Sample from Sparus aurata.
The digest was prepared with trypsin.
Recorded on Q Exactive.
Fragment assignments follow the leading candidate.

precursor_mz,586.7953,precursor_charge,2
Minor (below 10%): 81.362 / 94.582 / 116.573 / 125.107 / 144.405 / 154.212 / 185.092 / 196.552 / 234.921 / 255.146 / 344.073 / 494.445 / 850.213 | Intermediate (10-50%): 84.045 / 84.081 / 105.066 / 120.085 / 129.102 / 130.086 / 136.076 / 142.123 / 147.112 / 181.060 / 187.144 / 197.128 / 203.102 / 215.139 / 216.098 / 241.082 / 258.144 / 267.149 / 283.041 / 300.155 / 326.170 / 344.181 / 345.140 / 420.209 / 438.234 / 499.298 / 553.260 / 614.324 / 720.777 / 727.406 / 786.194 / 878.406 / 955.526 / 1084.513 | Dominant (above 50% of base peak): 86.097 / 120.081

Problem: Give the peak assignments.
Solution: 84.045 Imm-E-H2O, 84.081 Imm-K-NH3, 86.097 Imm-L/I, 129.102 y_1-H2O, 130.086 y_1-NH3, 136.076 Imm-Y, 147.112 y_1, 187.144 a_2, 197.128 b_2-H2O, 215.139 b_2, 258.144 y_2-NH3, 326.170 b_3-H2O, 344.181 b_3, 438.234 y_3, 553.260 y_4

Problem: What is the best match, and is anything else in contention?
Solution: LTELYDYQK
Reliability: high
Likely also present: SQEVLDINPR/2 at m/z 585.81, with 216.098 b_2, 345.140 b_3, 499.298 y_4, 614.324 y_5, 727.406 y_6